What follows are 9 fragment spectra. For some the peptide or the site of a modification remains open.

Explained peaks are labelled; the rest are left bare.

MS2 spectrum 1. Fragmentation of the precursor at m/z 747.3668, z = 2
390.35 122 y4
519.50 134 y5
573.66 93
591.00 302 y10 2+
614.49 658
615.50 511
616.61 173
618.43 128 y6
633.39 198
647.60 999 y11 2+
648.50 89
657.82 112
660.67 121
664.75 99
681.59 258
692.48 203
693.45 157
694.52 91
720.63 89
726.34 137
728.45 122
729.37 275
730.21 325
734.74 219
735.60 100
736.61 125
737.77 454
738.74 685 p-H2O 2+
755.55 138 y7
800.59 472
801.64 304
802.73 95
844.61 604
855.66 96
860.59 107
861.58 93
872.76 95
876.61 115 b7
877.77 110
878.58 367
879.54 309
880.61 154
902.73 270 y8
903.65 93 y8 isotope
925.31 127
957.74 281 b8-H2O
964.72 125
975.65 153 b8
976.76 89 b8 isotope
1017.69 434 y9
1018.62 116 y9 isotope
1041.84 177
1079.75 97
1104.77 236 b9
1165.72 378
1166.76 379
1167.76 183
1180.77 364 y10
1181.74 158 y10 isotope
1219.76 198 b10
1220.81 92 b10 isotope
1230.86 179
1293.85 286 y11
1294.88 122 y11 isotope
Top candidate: TVLYDFHVEN(+0.98)GAK
Certainty: very likely
Lower-ranked matches: nothing close
Modifications: deamidation on N10
Monoisotopic mass: 1492.7198 Da
Error: -0.5 ppm

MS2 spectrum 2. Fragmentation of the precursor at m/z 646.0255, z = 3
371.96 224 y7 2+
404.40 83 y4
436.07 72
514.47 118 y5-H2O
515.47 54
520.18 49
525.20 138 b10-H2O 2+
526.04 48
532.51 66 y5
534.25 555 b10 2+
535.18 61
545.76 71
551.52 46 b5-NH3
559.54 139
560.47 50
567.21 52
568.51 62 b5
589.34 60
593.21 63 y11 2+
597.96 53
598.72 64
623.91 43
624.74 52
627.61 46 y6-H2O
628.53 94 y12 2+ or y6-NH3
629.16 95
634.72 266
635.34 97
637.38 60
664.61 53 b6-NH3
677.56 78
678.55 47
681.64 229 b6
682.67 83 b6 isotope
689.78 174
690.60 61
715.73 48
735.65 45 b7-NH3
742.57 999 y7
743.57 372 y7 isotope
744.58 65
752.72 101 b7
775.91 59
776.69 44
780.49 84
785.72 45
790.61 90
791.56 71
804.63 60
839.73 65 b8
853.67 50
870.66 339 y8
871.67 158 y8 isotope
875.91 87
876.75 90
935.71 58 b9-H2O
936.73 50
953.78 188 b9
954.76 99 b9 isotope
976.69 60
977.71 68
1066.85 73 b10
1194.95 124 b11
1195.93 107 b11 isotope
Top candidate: QIVNLIASNIQPLQN(+0.98)GGR
Certainty: very likely
Lower-ranked matches: nothing close
Modifications: deamidation on N15
Monoisotopic mass: 1935.0538 Da
Error: +0.5 ppm

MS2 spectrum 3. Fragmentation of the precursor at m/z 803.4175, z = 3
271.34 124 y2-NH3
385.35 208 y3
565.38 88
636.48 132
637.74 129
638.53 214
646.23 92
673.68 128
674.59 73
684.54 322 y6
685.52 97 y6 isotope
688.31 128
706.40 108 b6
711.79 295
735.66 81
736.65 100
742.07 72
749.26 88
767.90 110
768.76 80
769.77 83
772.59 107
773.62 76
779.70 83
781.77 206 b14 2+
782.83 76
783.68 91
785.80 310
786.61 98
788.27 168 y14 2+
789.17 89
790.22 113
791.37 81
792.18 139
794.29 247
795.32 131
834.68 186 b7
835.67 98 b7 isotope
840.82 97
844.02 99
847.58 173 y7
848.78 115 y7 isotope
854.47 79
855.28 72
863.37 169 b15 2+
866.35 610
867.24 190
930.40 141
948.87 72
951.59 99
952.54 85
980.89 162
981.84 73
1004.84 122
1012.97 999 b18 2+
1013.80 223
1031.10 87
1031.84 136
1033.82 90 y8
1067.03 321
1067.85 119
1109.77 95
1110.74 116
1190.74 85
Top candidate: RYLATTKPGVSSNWYPSDPLR
Certainty: very likely
Lower-ranked matches: nothing close
Modifications: none
Monoisotopic mass: 2407.2284 Da
Error: +0.9 ppm
Peptide ends: one end was not made by the enzyme

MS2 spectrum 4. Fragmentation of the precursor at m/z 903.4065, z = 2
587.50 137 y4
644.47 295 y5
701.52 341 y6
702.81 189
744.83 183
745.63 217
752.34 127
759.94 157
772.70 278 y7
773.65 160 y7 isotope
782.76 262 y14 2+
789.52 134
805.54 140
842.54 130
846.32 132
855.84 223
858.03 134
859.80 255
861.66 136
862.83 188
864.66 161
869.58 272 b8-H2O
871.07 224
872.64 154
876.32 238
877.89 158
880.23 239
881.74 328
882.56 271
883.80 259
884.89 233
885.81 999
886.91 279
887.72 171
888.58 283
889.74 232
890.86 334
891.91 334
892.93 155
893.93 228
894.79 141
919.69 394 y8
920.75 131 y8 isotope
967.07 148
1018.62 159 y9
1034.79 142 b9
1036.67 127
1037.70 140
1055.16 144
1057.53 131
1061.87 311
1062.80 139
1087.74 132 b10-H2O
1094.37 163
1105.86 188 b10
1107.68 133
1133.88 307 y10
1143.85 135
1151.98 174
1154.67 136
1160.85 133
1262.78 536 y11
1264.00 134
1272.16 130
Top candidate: EISDVEDVM(+15.99)AGGPW(+31.99)PR
Certainty: very likely
Lower-ranked matches: nothing close
Modifications: oxidation on M9 and dioxidation on W14
Monoisotopic mass: 1804.7938 Da
Error: +2.6 ppm

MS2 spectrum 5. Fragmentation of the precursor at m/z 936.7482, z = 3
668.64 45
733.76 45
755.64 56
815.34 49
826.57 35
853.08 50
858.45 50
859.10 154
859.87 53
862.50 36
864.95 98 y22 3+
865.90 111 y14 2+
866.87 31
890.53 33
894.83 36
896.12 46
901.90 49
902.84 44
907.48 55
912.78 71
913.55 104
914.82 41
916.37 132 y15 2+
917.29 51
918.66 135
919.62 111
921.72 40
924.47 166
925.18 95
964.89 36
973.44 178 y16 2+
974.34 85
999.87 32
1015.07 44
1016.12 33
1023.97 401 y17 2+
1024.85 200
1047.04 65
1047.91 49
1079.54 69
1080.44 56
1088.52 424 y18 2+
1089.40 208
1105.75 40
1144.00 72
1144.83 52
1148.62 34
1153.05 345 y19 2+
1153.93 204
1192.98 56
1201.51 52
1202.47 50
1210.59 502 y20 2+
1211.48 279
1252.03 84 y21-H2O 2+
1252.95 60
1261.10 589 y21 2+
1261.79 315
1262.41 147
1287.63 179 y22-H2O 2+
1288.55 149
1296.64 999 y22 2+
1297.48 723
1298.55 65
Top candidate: SQATDEETN(+0.98)TTYSSYEMLSGHIWR picked at isotope +1
Certainty: toss-up
Lower-ranked matches: nothing close

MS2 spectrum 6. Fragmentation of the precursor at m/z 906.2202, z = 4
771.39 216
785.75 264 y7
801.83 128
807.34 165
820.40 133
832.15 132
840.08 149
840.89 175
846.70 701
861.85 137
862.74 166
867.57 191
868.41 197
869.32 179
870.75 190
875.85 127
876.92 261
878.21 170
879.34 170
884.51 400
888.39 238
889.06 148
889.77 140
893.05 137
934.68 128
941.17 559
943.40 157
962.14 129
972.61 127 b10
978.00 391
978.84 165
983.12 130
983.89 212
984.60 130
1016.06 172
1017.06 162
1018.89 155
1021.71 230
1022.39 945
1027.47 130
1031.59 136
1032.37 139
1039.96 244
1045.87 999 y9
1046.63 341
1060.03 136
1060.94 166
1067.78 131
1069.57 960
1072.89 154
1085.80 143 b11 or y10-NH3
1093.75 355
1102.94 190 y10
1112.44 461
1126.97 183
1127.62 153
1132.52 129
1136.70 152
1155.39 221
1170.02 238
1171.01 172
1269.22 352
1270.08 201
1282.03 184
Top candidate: SAEEAADQLGLPVAGIHWGKEEETGFLIVEVTPK picked at isotope +1
Certainty: long shot
Lower-ranked matches: nothing close

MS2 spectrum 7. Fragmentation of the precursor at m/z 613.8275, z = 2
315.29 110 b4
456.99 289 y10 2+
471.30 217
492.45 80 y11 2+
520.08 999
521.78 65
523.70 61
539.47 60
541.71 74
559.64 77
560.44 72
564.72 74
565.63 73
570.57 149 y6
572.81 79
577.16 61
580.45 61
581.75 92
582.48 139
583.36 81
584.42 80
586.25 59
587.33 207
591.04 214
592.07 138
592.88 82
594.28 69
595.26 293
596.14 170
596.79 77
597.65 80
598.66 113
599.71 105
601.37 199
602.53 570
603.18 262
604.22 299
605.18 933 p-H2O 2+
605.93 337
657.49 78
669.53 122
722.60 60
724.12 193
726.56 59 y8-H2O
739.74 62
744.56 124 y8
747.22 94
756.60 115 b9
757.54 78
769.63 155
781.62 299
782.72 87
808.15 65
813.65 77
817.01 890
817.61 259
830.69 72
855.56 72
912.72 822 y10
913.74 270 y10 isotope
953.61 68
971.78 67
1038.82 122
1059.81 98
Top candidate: TAAAPASSVPAGAR
Certainty: likely
Lower-ranked matches: nothing close

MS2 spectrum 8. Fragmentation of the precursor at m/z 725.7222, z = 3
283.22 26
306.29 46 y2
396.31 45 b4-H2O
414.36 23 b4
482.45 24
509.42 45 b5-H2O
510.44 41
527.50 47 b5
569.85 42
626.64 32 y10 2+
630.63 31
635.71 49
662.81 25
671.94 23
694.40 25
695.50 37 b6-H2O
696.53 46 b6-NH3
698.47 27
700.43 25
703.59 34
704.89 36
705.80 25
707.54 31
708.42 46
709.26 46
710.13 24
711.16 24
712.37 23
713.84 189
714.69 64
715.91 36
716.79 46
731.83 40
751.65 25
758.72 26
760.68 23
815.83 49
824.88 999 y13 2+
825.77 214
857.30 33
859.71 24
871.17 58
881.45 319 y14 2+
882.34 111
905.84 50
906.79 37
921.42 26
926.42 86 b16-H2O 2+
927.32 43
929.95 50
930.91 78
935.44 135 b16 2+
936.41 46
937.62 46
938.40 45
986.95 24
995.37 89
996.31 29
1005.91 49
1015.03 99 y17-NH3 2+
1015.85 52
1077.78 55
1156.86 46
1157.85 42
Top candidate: EGNLIWPLLLDHVRPDMR picked at isotope +1
Certainty: long shot
Lower-ranked matches: nothing close

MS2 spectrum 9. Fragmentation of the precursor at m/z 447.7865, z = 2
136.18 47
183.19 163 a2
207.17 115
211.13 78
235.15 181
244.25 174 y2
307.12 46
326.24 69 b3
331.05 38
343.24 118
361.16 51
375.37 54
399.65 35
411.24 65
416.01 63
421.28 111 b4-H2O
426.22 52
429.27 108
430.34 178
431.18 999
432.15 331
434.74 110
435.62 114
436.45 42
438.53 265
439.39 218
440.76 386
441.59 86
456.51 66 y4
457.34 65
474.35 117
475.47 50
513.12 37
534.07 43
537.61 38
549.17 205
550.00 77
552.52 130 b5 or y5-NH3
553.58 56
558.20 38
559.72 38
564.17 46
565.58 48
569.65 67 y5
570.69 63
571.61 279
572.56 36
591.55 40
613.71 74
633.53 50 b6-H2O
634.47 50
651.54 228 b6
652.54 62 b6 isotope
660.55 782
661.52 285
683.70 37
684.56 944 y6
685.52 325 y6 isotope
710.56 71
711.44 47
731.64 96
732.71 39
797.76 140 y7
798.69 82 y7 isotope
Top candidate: PIDILVPK
Certainty: near certain
Lower-ranked matches: nothing close
Modifications: none
Monoisotopic mass: 893.5586 Da
Error: -0.2 ppm

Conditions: Species sampled: Selaginella moellendorffii. The enzyme used for digestion was trypsin. The mass spectrometer used for acquisition was Orbitrap Fusion Lumos. The fragment scans are low resolution (about ±0.5 m/z).